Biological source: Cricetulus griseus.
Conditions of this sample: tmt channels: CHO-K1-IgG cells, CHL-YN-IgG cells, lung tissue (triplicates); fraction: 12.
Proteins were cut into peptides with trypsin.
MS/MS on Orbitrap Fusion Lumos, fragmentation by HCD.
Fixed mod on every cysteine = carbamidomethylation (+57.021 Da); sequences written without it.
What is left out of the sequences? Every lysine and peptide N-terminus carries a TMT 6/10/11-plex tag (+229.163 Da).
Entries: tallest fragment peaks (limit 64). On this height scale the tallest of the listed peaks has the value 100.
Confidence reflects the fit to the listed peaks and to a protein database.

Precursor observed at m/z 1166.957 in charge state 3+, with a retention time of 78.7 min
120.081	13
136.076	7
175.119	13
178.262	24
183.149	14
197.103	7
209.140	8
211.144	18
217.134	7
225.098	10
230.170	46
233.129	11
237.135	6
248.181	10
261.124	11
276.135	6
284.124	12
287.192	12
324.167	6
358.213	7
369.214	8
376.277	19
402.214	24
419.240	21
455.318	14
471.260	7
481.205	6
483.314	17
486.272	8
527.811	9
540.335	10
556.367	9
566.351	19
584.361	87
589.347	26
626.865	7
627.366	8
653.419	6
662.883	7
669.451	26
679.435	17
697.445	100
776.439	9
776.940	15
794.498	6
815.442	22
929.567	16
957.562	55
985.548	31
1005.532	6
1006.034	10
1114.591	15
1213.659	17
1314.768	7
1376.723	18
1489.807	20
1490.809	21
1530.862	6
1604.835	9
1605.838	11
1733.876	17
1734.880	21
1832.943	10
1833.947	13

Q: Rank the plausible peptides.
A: GPVTIPYPLFQSHVEDLYVEGLPEGIPFR (prob. 0.99)

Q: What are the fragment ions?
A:
120.081	imm F
136.076	imm Y
175.119	y1
183.149	int(IP-CO)
197.103	int(SH-CO)
209.140	int(HV-CO)
211.144	int(IP)
225.098	int(SH)
230.170	whole tag
233.129	int(PY-CO)
237.135	int(HV)
261.124	int(PY)
276.135	int(FQ)
284.124	int(PEG)
287.192	b1
324.167	int(SHV)
358.213	int(PLF)
402.214	y3-NH3
419.240	y3
455.318	a3
471.260	int(IPYP)
481.205	int(HVED)
483.314	b3
486.272	int(PLFQ)
556.367	a4
566.351	b4-H2O
584.361	b4
589.347	y5
669.451	a5
679.435	b5-H2O
697.445	b5
794.498	b6
815.442	y7
929.567	a7
957.562	b7
985.548	y9
1005.532	b16++
1006.034	b16++ 13C
1114.591	y10
1213.659	y11
1314.768	b10
1376.723	y12
1489.807	y13
1490.809	y13 13C
1604.835	y14
1605.838	y14 13C
1733.876	y15
1734.880	y15 13C
1832.943	y16
1833.947	y16 13C

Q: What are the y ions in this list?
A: y1, y3, y5, y7, y9, y10, y11, y12, y13, y14, y15 and y16.

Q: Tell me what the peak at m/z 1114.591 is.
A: It is y10 at m/z 1114.591: the last 10 residues (EGLPEGIPFR), charge 1+.